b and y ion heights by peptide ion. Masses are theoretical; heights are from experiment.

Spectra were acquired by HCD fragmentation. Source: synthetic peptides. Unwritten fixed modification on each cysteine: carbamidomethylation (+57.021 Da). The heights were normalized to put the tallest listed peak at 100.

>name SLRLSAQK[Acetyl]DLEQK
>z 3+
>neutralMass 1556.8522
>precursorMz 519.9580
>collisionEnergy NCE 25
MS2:
632.33:100 [y(5)]
802.43:76 [y(6)]
628.38:60 [b(6)]
463.77:48 [b(8)^2+]
756.44:42 [b(7)]
521.29:29 [b(9)^2+]
401.72:26 [y(6)^2+]
679.38:26 [y(11)^2+]
517.30:25 [y(4)]
465.75:23 [y(7)^2+]
557.34:21 [b(5)]
378.72:19 [b(7)^2+]
404.21:16 [y(3)]
275.17:15 [y(2)]
147.11:12 [y(1)]
314.69:10 [b(6)^2+]
201.12:9 [b(2)]
470.31:9 [b(4)]
577.83:9 [b(10)^2+]
1041.57:9 [b(9)]
501.27:8 [y(8)^2+]
642.35:8 [b(11)^2+]
357.22:7 [b(3)]
930.49:6 [y(7)]
279.17:4 [b(5)^2+]
926.54:4 [b(8)]
706.38:3 [b(12)^2+]
735.92:3 [y(12)^2+]
1001.53:3 [y(8)]
601.32:2 [y(10)^2+]
1154.65:2 [b(10)]
316.67:1 [y(5)^2+]
544.78:1 [y(9)^2+]

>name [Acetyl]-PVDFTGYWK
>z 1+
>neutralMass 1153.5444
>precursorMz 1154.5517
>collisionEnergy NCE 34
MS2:
354.17:100 [b(3)]
501.23:90 [b(4)]
553.28:65 [y(4)]
801.39:54 [y(6)]
654.32:50 [y(5)]
333.19:46 [y(2)]
602.28:46 [b(5)]
659.30:39 [b(6)]
496.26:37 [y(3)]
916.42:35 [y(7)]
822.37:24 [b(7)]
239.14:23 [b(2)]
1008.45:23 [b(8)]
147.11:5 [y(1)]

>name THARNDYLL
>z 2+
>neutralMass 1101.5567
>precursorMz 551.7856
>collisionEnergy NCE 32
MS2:
348.16:100 [b(6)^2+]
858.39:56 [b(7)]
429.70:48 [b(7)^2+]
695.32:43 [b(6)]
864.46:29 [y(7)]
239.11:19 [b(2)]
486.24:13 [b(8)^2+]
971.47:11 [b(8)]
132.10:9 [y(1)]
245.19:8 [y(2)]
501.26:7 [y(8)^2+]
793.42:4 [y(6)]
310.15:2 [b(3)]
466.25:2 [b(4)]

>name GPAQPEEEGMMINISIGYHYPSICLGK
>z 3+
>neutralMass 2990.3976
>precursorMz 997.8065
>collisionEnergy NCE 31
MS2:
774.42:100 [y(7)]
226.12:71 [b(3)]
354.18:58 [b(4)]
155.08:52 [b(2)]
937.48:43 [y(8)]
1294.62:39 [y(11)]
477.25:36 [y(4)]
1319.62:32 [y(23)^2+]
1494.74:26 [y(13)]
204.13:21 [y(2)]
1074.54:19 [y(9)]
1721.87:18 [y(15)]
1407.71:16 [y(12)]
1607.83:15 [y(14)]
317.22:14 [y(3)]
1026.42:10 [b(10)]
1077.53:10 [y(19)^2+]
1206.57:10 [y(21)^2+]
861.44:9 [y(15)^2+]
1237.60:9 [y(10)]
537.77:8 [y(9)^2+]
983.50:8 [y(17)^2+]
590.33:7 [y(5)]
747.87:7 [y(13)^2+]
147.11:6 [y(1)]
1157.46:6 [b(11)]
1270.54:6 [b(12)]